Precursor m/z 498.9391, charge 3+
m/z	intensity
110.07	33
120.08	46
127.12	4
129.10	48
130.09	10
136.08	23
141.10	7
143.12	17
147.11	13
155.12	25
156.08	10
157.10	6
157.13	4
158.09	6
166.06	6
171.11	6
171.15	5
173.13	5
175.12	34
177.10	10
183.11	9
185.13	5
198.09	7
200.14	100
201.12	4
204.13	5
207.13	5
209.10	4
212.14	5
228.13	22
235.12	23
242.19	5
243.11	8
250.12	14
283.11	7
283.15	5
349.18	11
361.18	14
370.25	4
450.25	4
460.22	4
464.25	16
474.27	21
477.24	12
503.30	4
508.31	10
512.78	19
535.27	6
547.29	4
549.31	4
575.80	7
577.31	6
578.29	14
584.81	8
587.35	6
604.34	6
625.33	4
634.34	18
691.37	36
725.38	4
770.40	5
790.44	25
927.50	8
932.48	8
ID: [Carbamidomethyl]-AVVGSPHVSTASAVR 65%
Neutral mass: 1493.795 Da
Explained peaks:
110.07	33	imm. H
120.08	46	n/a
127.12	4	n/a
129.10	48	internal VG-CO
130.09	10	n/a
136.08	23	n/a
141.10	7	n/a
143.12	17	internal AV-CO
147.11	13	n/a
155.12	25	n/a
156.08	10	n/a
157.10	6	internal VG
157.13	4	n/a
158.09	6	y1-NH3
166.06	6	n/a
171.11	6	internal AV
171.15	5	n/a
173.13	5	n/a
175.12	34	y1
177.10	10	n/a
183.11	9	n/a
185.13	5	n/a
198.09	7	n/a
200.14	100	a2
201.12	4	n/a
204.13	5	n/a
207.13	5	internal PH-CO
209.10	4	n/a
212.14	5	n/a
228.13	22	b2
235.12	23	internal PH
242.19	5	n/a
243.11	8	n/a
250.12	14	n/a
283.11	7	n/a
283.15	5	n/a
349.18	11	n/a
361.18	14	n/a
370.25	4	n/a
450.25	4	n/a
460.22	4	n/a
464.25	16	y9++
474.27	21	n/a
477.24	12	n/a
503.30	4	y5
508.31	10	n/a
512.78	19	y10++
535.27	6	n/a
547.29	4	y11-H2O++
549.31	4	n/a
575.80	7	b12++
577.31	6	n/a
578.29	14	n/a
584.81	8	y12++
587.35	6	n/a
604.34	6	y6
625.33	4	y13-H2O++
634.34	18	y13++
691.37	36	y7
725.38	4	n/a
770.40	5	n/a
790.44	25	y8
927.50	8	y9
932.48	8	n/a

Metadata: Sample conditions: material: liver. Enzyme: trypsin. The spectra were recorded with HCD fragmentation.